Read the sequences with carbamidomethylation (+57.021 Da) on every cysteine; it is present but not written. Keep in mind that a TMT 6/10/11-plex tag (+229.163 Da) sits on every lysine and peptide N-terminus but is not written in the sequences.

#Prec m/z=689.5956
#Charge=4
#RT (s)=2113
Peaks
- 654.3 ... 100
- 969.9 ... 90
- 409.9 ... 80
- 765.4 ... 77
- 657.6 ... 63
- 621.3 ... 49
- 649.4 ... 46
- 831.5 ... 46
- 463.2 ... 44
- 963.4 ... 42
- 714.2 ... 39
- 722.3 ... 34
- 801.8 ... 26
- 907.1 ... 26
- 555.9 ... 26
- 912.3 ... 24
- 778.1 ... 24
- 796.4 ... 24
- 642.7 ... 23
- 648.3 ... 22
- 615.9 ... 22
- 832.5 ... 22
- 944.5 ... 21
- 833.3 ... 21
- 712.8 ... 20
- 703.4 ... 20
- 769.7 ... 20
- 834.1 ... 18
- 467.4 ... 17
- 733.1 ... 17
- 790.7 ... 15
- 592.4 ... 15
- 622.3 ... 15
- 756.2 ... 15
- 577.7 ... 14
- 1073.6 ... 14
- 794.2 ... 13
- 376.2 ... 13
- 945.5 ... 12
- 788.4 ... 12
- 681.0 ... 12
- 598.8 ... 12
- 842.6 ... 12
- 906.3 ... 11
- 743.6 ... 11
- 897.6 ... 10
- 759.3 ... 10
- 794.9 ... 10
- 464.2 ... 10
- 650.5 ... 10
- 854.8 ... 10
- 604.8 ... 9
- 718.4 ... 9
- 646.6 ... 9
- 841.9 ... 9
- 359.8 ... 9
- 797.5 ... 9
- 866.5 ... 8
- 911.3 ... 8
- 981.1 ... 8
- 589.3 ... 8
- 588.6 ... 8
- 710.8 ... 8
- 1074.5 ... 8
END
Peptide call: DFEPILEQQIHQDDFGESK with a sodium ion in place of a proton (+21.982 Da) (unlocalised)
P(correct): 90%
Protein match: Elongator complex protein 1 (ELP1, O95163) | Observed mass: 2754.353 Da
Fragment annotation:
376.2  y1+
463.2  y2+
467.4  y6++
592.4  y3+
621.3  b3+
622.3  b3+ isotope
649.4  y4+
650.5  y4+ isotope
657.6  y9++
714.2  y10++
718.4  b4+
722.3  b10++
778.1  y11++
796.4  y5+
797.5  y5+ isotope
831.5  b5+
832.5  b5+ isotope
841.9  y12++
944.5  b6+
945.5  b6+ isotope
963.4  y14++
1073.6  b7+ or b16-H2O++

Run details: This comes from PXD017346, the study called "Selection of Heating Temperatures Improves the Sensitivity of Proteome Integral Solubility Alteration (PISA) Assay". The sample is from Homo sapiens. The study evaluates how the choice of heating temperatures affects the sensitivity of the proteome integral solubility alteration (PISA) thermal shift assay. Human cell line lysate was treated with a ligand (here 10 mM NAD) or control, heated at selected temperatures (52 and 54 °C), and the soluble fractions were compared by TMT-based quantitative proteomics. Conditions of this sample: material: cell line lysate. enzyme=trypsin. Spectra from Orbitrap Fusion, fragmentation method CID. Low-resolution MS/MS; allow 0.5 m/z on fragment masses.